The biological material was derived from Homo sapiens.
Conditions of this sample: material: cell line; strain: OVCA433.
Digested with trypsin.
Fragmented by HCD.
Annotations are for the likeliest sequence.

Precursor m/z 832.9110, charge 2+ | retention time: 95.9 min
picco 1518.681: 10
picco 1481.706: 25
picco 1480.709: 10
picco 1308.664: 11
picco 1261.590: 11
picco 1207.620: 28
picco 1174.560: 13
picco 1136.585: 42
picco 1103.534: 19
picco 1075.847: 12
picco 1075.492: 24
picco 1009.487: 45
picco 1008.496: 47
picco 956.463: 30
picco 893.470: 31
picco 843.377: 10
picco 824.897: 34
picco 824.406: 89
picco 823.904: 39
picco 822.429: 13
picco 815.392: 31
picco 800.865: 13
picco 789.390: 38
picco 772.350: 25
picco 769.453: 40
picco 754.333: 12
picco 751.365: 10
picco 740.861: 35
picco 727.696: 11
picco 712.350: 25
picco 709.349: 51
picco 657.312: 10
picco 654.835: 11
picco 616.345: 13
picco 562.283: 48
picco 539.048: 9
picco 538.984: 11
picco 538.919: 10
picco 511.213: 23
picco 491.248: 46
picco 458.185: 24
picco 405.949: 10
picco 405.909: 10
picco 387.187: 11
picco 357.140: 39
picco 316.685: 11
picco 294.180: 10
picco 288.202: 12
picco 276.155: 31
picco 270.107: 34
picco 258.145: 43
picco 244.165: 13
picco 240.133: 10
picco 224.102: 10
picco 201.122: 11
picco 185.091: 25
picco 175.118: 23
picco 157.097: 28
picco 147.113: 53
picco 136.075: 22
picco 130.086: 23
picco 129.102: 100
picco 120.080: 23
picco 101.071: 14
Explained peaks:
147.113,y1
276.155,y2
491.248,y4
562.283,y5
709.349,y6
822.429,y7
893.470,y8
1008.496,y9
1136.585,y10
1207.620,y11
1308.664,y12
654.835,y12²⁺
712.350,y13²⁺
1480.709,y14
740.861,y14²⁺
789.390,y15²⁺
185.091,b2
357.140,b4
458.185,b5
657.312,b7
772.350,b8
843.377,b9
956.463,b10
1103.534,b11
1174.560,b12
1261.590,b13
1518.681,b15
129.102,y1-H2O
130.086,y1-NH3
258.145,y2-H2O
387.187,y3-NH3
224.102,b3-H2O
511.213,b6-H2O
754.333,b8-H2O
157.097,a2
823.904,p-H2O²⁺
824.406,p-NH3²⁺
270.107,int PGD
101.071,imm Q
120.080,imm F
Best hit: SPGDTAKDALFASQEK (secure, 99%)
Calculated mass: 1663.8053 Da
Intensity explained: 74%
Bonds covered: 15 of 15
From protein: Peroxisomal biogenesis factor 19 (PEX19, P40855)
Position in protein: 54-69
Species: Homo sapiens